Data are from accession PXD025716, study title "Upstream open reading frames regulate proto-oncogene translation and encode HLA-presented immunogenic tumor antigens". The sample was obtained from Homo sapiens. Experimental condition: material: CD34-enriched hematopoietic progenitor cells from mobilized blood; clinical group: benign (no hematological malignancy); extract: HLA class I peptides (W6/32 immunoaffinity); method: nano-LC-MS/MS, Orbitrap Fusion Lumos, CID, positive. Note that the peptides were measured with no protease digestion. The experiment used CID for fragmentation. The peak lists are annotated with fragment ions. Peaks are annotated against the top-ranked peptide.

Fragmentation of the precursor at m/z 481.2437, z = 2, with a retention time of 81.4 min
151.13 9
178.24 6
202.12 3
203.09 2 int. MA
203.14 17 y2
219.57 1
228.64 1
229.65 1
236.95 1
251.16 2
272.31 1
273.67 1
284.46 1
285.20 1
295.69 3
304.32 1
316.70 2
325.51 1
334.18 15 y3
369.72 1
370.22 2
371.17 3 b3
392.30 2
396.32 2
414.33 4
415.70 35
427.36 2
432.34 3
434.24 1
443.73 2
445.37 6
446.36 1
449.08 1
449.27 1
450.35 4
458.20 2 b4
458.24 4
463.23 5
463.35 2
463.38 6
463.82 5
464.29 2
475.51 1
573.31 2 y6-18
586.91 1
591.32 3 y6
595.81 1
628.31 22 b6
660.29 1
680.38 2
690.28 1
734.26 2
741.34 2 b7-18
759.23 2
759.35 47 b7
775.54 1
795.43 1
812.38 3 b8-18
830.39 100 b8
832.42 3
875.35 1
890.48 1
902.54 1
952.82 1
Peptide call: SPWSGLMAL
Est. probability: 99%
Next best: none found
PTMs: none
Elemental formula: C44H68N10O12S
Calculated monoisotopic mass: 960.4739 Da
Explained intensity: 59%
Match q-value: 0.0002
From protein: Dolichyl-diphosphooligosaccharide--protein glycosyltransferase subunit STT3B (STT3B, Q8TCJ2)
Protein's organism: Homo sapiens
Observed mass: 960.473 Da
Order not shown by the fragments: S1-W3, G5-L6